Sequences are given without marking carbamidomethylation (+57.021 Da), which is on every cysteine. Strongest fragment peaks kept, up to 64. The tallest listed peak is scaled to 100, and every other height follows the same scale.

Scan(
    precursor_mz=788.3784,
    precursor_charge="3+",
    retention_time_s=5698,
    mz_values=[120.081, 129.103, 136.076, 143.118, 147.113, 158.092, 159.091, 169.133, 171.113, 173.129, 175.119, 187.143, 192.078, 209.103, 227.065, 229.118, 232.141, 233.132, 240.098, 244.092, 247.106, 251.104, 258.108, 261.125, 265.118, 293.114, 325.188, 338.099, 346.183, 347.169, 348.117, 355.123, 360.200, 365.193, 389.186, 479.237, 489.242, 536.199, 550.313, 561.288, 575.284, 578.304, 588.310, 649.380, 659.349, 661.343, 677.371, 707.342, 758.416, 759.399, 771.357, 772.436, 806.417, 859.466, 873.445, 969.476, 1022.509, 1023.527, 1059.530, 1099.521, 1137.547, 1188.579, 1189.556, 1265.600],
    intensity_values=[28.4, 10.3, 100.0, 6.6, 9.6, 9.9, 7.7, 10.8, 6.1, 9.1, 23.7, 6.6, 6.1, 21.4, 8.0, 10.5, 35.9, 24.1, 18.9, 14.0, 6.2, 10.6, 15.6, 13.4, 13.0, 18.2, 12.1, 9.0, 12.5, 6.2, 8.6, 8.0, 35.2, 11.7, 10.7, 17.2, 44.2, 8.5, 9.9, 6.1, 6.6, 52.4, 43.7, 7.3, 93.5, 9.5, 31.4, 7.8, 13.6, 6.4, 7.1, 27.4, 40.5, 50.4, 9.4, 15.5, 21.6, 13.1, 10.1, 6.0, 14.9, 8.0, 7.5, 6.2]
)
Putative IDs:
* AHGVNVVEYEQDYSIAVEQGR [confident, 99%]
PTMs: none
Mass error: -2.4 ppm
Share of listed intensity explained: 71%
Cleavages seen: 17 of 20
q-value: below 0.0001
Protein match: D-serine dehydratase (dsdA, B4EUC4)
Order not shown by the fragments: A1-H2, G3-V4, D12-Y13
Peaks accounted for: immonium Y = 136.076; internal AV-CO = 143.118; y1-NH3 = 158.092; internal AV = 171.113; y1 = 175.119; b2 = 209.103; internal VE = 229.118; y2 = 232.141; internal EQ-H2O = 240.098; internal QD = 244.092; internal YS = 251.104; internal EQ = 258.108; internal EY-CO = 265.118; internal EY = 293.114; y3 = 360.200; b4 = 365.193; b5 = 479.237; y4 = 489.242; internal YEQD = 536.199; a6 = 550.313; b6 = 578.304; y5 = 588.310; a7 = 649.380; y6 = 659.349; b7 = 677.371; y7 = 772.436; b8 = 806.417; y8 = 859.466; b9 = 969.476; y10 = 1137.547; y11 = 1265.600
Apparently also in the isolation window: M[Oxidation]LQESVDALLDNGR, charge 2, m/z 788.89; its peaks: b2 = 261.125; y3 = 346.183; b3 = 389.186; y7 = 758.416; y8 = 873.445; y11 = 1188.579

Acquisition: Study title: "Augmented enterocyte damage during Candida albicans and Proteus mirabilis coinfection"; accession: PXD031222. The study covers Candida albicans and Proteus mirabilis HI4320. Conditions of this sample: strain: HI4320; medium: KBM cell culture medium; treatment: none (unconditioned medium); time: 5 h. The peptides result from digestion with trypsin. Instrument for these spectra: Q Exactive HF.